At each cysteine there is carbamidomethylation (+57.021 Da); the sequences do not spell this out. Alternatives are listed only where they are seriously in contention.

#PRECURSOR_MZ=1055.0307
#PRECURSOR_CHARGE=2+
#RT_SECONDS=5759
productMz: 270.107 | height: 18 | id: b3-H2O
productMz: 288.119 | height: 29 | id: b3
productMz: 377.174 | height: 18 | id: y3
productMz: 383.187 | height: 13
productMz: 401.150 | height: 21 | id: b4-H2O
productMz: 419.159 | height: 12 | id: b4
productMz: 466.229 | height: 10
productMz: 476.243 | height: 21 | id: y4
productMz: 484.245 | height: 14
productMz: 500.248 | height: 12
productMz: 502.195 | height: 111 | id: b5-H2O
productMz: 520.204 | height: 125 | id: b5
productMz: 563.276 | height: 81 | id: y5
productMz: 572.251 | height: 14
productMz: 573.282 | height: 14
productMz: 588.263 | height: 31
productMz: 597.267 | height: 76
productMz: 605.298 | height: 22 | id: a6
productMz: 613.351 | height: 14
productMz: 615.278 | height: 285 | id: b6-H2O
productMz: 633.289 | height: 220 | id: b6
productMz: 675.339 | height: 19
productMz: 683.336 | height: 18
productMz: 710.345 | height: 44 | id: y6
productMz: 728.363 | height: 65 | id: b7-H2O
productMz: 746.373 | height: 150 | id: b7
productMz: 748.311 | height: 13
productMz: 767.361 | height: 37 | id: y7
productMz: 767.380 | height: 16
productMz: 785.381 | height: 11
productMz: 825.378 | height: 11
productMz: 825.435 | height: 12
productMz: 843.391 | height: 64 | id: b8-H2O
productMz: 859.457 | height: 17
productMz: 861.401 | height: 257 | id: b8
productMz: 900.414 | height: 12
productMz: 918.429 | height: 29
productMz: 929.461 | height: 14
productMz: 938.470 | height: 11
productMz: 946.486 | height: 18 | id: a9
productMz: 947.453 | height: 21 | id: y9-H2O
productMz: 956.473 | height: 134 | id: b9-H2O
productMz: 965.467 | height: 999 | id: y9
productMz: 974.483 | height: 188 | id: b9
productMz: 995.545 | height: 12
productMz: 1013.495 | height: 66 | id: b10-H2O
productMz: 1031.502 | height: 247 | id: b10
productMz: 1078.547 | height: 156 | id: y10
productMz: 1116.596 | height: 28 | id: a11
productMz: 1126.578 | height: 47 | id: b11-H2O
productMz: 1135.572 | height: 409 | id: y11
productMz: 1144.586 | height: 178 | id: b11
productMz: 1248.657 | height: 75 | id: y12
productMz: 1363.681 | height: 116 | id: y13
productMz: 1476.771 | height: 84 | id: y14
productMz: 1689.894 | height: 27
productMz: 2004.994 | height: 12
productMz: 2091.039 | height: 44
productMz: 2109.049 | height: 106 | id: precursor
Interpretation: DATMTILDIGIPTGFSVDSR
Probability: 99%
Modified residues: none; Chemical formula: C91H149N23O32S; Precursor mass error: +0.4 ppm; Bond coverage: 14 of 19; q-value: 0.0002; Precursor neutral mass: 2108.047 Da; Order not fixed by the main ion series: D1-T3, P12-T13, D18-R20

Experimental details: The proteins had been digested by trypsin. Source instrument: timsTOF Pro.